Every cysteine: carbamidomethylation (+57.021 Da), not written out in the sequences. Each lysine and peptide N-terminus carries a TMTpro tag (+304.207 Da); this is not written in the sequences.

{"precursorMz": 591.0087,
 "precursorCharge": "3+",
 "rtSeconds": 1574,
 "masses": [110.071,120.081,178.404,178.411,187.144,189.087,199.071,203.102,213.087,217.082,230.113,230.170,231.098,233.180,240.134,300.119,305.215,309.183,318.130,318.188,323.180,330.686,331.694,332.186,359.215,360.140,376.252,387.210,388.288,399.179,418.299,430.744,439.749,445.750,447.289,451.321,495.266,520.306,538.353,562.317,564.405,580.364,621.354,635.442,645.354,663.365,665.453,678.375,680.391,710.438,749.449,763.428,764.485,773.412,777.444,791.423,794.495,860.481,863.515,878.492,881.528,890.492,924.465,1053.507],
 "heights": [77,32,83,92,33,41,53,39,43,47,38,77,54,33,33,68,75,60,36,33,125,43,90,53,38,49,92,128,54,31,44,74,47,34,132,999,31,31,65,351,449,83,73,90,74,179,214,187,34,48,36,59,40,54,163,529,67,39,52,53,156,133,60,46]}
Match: AADTQVSETLK - near certain, 99%
Mods: only the fixed ones; Intensity explained: 62%; Species: Homo sapiens
Marked peaks: 451.321: y1, 564.405: y2, 665.453: y3, 794.495: y4, 881.528: y5, 376.252: b1, 447.289: b2, 562.317: b3, 663.365: b4, 791.423: b5, 890.492: b6, 863.515: y5-H2O, 645.354: b4-H2O, 773.412: b5-H2O, 763.428: a5, 189.087: DT-CO internal, 199.071: DT-H2O internal, 203.102: ET-CO internal, 213.087: ET-H2O internal, 217.082: DT internal, 230.113: TQ internal, 231.098: ET internal, 300.119: SET-H2O internal, 318.130: SET internal, 305.215: whole tag

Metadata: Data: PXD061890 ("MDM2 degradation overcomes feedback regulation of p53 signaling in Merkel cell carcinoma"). Sample organism: Homo sapiens. The protein sample was treated with trypsin for digestion. Instrument: Orbitrap Fusion Lumos, HCD.